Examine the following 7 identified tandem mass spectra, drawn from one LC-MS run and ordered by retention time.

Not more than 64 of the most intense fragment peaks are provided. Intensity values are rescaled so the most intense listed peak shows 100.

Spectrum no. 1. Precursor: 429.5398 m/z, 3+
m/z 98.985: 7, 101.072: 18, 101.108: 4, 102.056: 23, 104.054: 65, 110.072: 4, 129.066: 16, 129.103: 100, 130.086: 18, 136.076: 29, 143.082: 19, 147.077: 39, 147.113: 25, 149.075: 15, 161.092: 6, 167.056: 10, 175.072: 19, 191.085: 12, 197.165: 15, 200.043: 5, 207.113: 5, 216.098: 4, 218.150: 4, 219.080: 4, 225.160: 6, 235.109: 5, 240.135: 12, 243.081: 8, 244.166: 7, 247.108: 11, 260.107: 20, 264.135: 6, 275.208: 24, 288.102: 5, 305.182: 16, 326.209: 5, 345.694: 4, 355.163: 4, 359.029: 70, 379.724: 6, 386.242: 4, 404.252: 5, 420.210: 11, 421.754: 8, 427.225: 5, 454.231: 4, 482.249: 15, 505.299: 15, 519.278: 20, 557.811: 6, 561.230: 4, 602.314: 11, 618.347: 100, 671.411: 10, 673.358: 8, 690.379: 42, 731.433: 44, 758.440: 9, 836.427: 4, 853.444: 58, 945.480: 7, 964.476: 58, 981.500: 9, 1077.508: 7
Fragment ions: y1 at 147.113; y2 at 275.208; y3 at 404.252; y4 at 505.299; y6 at 690.379; y6^2 at 345.694; y7 at 853.444; y7^2 at 427.225; y8 at 981.500; b2 at 175.072; y1-H2O at 129.103; y1-NH3 at 130.086; y3-H2O at 386.242; y5-NH3 at 602.314; y6-NH3 at 673.358; y8-NH3 at 964.476; y8-H2O^2 at 482.249; b3-H2O at 288.102; a2 at 147.077; internal SM-CO at 191.085; internal YA-CO at 207.113; internal NT at 216.098; internal SM at 219.080; internal YA at 235.109; internal MQ at 260.107; imm(Q) at 101.072; imm(K) at 101.108; imm(E) at 102.056; imm(M) at 104.054; imm(Y) at 136.076
Sequences that fit:
1. SSMQYANTEKK	confident, 99%
Precursor mass error: +0.2 ppm
Source protein: BMP family ABC transporter substrate-binding protein (tpn, A0A0B7GZX0)
Likely co-fragmented peptide: KIVVDSAK [z=2] - y2 at 218.150; y3 at 305.182; y4 at 420.210; y5 at 519.278; y6 at 618.347; y7 at 731.433

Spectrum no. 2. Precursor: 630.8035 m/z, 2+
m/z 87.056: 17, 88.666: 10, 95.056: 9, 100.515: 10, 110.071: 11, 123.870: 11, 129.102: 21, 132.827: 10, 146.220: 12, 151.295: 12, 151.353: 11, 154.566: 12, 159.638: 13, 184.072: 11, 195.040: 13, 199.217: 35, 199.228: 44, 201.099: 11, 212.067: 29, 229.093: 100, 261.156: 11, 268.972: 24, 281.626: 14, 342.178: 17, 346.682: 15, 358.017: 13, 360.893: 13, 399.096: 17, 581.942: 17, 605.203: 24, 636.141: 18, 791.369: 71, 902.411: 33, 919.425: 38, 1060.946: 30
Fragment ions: y3 at 261.156; y7 at 791.369; y8 at 919.425; b2 at 229.093; b3 at 342.178; y1-H2O at 129.102; b2-NH3 at 212.067; a1 at 87.056; a2 at 201.099; imm(H) at 110.071
Sequences that fit:
1. NNIQTEYHGGK	fairly confident, 90%
Precursor mass error: +2.4 ppm

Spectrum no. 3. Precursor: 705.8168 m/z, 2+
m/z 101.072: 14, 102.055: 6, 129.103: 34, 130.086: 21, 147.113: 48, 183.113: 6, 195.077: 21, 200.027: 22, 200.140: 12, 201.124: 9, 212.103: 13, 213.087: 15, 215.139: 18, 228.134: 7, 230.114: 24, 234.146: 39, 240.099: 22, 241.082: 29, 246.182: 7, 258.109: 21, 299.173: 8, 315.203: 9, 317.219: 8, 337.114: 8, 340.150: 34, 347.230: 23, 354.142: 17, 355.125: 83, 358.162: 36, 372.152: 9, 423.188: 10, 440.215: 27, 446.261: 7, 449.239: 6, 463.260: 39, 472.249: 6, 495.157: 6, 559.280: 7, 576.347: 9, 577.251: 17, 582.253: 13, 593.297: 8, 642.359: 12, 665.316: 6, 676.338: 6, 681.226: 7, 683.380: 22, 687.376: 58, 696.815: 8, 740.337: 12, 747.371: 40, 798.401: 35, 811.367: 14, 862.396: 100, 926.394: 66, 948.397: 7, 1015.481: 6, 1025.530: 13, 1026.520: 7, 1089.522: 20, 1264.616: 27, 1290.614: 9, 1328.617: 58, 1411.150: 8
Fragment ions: y1 at 147.113; y2 at 246.182; y3 at 317.219; y4 at 446.261; y5 at 593.297; y6 at 740.337; y7 at 811.367; y8 at 926.394; b2 at 258.109; b3 at 372.152; y1-H2O at 129.103; y1-NH3 at 130.086; y6-CH4SO at 676.338; y7-CH4SO at 747.371; y8-CH4SO at 862.396; y10-CH4SO at 1089.522; b2-H2O at 240.099; b2-NH3 at 241.082; b3-H2O at 354.142; b3-NH3 at 355.125; b5-H2O at 582.253; a1 at 101.072; a2 at 230.114; precursor-H2O^2 at 696.815; internal AM(ox)M(ox)E at 495.157; imm(E) at 102.055
Sequences that fit:
1. QENIDAM(ox)M(ox)EAVK	confident, 99%
Precursor mass error: +1.7 ppm
Source protein: Lipoprotein (FUT82_13940, A0A0B7GWM5)

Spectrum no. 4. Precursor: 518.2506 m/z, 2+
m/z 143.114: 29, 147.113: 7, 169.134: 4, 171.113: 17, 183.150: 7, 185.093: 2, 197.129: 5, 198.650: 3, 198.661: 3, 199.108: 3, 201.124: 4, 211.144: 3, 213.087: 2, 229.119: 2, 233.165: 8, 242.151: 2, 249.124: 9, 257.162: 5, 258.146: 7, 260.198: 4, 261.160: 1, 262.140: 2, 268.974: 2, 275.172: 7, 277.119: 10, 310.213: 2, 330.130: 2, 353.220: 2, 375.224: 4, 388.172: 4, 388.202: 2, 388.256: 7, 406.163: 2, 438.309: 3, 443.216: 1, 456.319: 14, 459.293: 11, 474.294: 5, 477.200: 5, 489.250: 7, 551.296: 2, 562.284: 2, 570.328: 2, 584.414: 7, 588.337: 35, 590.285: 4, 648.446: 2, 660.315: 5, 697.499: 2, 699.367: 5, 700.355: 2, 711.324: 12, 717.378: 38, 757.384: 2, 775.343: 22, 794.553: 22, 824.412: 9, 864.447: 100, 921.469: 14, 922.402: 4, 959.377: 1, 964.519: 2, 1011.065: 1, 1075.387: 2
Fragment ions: y1 at 147.113; y4 at 489.250; y6 at 660.315; y7^2 at 388.172; y8 at 922.402; b2 at 261.160; b7 at 775.343; a2 at 233.165
Sequences that fit:
1. LFDGNPMNK	fairly confident, 90%
Precursor mass error: +1.1 ppm
Source protein: Flagellar filament outer layer protein FlaA (FUT82_03555, A0A0B7GZY4)
Likely co-fragmented peptide: AVFEEALQK [z=2] - b2 at 171.113; y2 at 275.172; y3 at 388.256; y4 at 459.293; y5 at 588.337; y6 at 717.378; y7 at 864.447

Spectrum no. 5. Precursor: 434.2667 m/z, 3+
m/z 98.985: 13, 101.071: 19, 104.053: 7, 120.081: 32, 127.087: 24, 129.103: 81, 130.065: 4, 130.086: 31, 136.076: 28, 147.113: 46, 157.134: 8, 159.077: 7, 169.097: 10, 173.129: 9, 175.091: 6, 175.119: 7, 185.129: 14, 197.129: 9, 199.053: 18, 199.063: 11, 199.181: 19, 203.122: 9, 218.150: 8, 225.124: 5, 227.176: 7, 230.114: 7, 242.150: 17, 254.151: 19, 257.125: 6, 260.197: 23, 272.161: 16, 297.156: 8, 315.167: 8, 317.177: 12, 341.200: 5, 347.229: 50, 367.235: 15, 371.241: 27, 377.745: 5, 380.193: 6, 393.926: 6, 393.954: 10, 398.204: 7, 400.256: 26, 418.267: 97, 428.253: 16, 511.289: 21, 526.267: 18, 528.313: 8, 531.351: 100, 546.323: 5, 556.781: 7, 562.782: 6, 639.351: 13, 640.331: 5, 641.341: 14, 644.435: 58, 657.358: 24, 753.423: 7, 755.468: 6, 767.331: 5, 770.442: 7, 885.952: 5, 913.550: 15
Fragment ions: y1 at 147.113; y2 at 260.197; y3 at 347.229; y4 at 418.267; y5 at 531.351; y6 at 644.435; b3 at 315.167; b4 at 428.253; b6 at 657.358; b7 at 770.442; y1-H2O at 129.103; y1-NH3 at 130.086; y4-H2O at 400.256; y7-NH3 at 755.468; y7-H2O^2 at 377.745; b2-NH3 at 169.097; b3-H2O at 297.156; b5-H2O at 511.289; b6-H2O at 639.351; b6-NH3 at 640.331; internal LA-CO at 157.134; internal AS at 159.077; internal LA at 185.129; internal LL-CO at 199.181; internal LL at 227.176; internal TQ at 230.114; internal QL at 242.150; internal LAS-H2O at 254.151; internal LAS at 272.161; imm(Q) at 101.071
Sequences that fit:
1. GKELTQLLASLK	confident, 99%
Precursor mass error: +1.6 ppm

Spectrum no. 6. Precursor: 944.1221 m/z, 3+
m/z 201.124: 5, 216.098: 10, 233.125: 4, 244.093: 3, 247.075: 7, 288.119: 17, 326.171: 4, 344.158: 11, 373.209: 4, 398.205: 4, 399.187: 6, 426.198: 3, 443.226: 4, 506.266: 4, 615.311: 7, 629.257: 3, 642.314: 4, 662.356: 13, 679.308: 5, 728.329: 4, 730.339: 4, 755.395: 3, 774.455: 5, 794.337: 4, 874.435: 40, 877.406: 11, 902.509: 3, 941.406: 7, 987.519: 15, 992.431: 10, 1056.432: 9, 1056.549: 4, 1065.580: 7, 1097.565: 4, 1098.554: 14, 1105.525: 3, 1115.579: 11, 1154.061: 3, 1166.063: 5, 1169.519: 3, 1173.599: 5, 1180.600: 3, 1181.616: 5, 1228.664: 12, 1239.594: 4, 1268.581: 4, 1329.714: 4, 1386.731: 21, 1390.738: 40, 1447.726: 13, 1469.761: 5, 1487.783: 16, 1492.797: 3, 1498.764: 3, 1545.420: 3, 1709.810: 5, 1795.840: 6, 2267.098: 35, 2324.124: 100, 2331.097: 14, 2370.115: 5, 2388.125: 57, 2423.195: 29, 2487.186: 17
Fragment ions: y5 at 679.308; y6 at 794.337; y7 at 941.406; y8 at 1056.432; y9 at 1169.519; y19 at 2331.097; y19^2 at 1166.063; y20 at 2388.125; y21 at 2487.186; b3 at 216.098; b4 at 344.158; b5 at 443.226; b15 at 1498.764; y5-CH4SO at 615.311; y6-CH4SO at 730.339; y7-CH4SO at 877.406; y8-CH4SO at 992.431; y9-CH4SO at 1105.525; y10-CH4SO at 1268.581; y15-CH4SO at 1795.840; y19-CH4SO at 2267.098; y20-CH4SO at 2324.124; y20-H2O at 2370.115; y21-CH4SO at 2423.195; b5-NH3 at 426.198
Sequences that fit:
1. SGAQVGPAFRPITSEYLDFDEVM(ox)ER	fairly confident, 90%
Precursor mass error: +5.8 ppm
Source protein: Formate acetyltransferase (pflB, A0AAE6IX37)

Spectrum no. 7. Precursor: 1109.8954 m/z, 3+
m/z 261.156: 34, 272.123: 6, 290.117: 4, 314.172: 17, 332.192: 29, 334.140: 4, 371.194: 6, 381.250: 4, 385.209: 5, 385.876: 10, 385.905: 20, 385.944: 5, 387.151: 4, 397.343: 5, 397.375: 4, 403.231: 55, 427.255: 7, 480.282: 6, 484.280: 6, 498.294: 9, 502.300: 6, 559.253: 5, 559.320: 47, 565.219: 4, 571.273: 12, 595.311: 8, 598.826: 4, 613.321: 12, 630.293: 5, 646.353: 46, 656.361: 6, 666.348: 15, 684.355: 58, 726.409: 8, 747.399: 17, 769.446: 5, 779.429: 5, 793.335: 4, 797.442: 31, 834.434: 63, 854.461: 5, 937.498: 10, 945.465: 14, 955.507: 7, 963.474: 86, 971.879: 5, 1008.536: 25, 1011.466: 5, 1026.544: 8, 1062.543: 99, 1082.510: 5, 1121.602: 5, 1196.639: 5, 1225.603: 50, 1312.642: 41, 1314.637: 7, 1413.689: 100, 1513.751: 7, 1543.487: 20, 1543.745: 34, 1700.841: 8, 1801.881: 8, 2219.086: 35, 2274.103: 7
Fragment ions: y3 at 261.156; y4 at 332.192; y5 at 403.231; y6 at 502.300; y7 at 559.320; y8 at 646.353; y9 at 747.399; y10 at 834.434; y11 at 963.474; y12 at 1062.543; y13 at 1225.603; y14 at 1312.642; y15 at 1413.689; y18 at 1700.841; y19 at 1801.881; b3 at 314.172; b4 at 427.255; b5 at 498.294; b6 at 613.321; b7 at 684.355; b8 at 797.442; b9 at 854.461; b10 at 955.507; b11 at 1026.544; y11-H2O at 945.465; b5-H2O at 480.282; b6-H2O at 595.311; b7-H2O at 666.348; b8-H2O at 779.429; b10-H2O at 937.498; b11-H2O at 1008.536; a7 at 656.361; a8 at 769.446; internal MGT at 290.117; internal LADA at 371.194
Sequences that fit:
1. EALLADAIGTAIGAAMGTSTVTSYVESTSGVAAGGK	confident, 99%
Precursor mass error: +2.8 ppm

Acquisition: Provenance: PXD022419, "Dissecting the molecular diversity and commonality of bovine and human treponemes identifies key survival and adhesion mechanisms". The sample: organism: Treponema phagedenis; material: cell pellet. The digestion used trypsin. Spectra were acquired on Q Exactive.